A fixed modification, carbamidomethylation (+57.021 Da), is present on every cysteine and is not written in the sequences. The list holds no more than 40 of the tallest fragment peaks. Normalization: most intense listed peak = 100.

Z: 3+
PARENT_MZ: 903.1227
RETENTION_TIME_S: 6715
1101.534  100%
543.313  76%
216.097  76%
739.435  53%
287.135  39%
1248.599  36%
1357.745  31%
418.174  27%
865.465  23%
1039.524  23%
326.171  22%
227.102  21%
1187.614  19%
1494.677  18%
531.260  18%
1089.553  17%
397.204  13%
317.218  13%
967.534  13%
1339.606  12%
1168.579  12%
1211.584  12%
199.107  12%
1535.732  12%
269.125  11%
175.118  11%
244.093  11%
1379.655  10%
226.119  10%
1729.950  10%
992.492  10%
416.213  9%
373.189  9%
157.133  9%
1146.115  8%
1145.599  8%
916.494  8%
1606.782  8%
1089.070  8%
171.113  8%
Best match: NTAMLVCSTPQFPHGVIDPVPEVAK
P(correct): 90%
Modifications: only the fixed ones | Precursor mass error: -1.7 ppm | Matched intensity: 57% | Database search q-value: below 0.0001 | From protein: Sphingosine-1-phosphate lyase 1 (SGPL1, O95470) | Stretches of unproven order: N1-T2, C7-T9, P10-F12, P13-D18, P19-V20, P21-E22, V23-K25
Labelled peaks: {"171.113": "int VA", "199.107": "int TP", "216.097": "b2", "226.119": "int PQ", "227.102": "int PE", "269.125": "b3-H2O", "287.135": "b3", "317.218": "y3", "326.171": "int IDP", "373.189": "int LVC", "418.174": "b4", "531.260": "b5", "543.313": "y5", "739.435": "y7", "865.465": "y16 2+", "1039.524": "y19 2+", "1145.599": "y21 2+", "1357.745": "y13"}

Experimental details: Organism of origin: Homo sapiens. The sample: material: retinal pigment epithelium, organelle-enriched fraction; clinical group: early AMD (Minnesota Grading System stage 2). Peptides were produced with trypsin as the protease. The data come from Orbitrap Fusion Lumos.